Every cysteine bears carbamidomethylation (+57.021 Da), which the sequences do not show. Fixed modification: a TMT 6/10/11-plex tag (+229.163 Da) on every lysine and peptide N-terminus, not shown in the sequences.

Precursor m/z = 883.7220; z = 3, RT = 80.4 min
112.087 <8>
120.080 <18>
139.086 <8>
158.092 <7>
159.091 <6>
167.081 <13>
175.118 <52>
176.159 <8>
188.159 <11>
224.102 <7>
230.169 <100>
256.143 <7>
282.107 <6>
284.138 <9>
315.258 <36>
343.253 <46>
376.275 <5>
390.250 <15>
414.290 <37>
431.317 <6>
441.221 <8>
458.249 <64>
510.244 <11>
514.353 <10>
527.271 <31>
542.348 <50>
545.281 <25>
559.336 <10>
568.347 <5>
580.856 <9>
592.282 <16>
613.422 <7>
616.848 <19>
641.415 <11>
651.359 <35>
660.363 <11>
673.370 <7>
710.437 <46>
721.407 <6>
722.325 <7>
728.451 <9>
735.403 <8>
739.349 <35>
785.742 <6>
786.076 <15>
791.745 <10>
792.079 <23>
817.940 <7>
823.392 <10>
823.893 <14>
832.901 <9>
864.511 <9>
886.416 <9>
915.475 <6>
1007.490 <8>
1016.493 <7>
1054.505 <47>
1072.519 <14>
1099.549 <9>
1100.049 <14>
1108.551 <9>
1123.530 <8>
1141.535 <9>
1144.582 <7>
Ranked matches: no peptide assigned
Precursor neutral mass: 2648.144 Da

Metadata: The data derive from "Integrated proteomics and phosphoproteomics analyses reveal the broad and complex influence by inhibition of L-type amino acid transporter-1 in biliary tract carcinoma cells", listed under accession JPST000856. Sample species: Homo sapiens. Sample details: strain: KKU-100; material: biliary tract cancer cells; extract: IMAC phosphopeptide enrichment. Digest: trypsin. Data acquired on Q Exactive.